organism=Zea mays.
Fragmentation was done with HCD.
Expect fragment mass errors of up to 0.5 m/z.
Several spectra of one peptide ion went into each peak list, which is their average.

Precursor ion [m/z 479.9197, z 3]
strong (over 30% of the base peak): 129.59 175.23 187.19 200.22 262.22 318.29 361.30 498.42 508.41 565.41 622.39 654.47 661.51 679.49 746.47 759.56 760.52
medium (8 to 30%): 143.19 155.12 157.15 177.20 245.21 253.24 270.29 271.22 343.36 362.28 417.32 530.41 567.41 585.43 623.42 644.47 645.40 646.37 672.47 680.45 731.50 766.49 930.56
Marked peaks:
175.23: y1
262.22: y2
361.30: y3
508.41: y4
565.41: y5
622.39: y6
679.49: y7
766.49: y8
270.29: b2
498.42: b4
585.43: b5
672.47: b6
759.56: b7
930.56: b10
157.15: y1-H2O
245.21: y2-NH3
343.36: y3-H2O
253.24: b2-NH3
567.41: b5-H2O
530.41: b11-H2O 2+
644.47: a6
362.28: y3 isotope
623.42: y6 isotope
680.45: y7 isotope
Rank 1: LRLDSSSGGGFVSR
Reliability: firm
Formula: C60H100N20O21
Explained intensity: 62%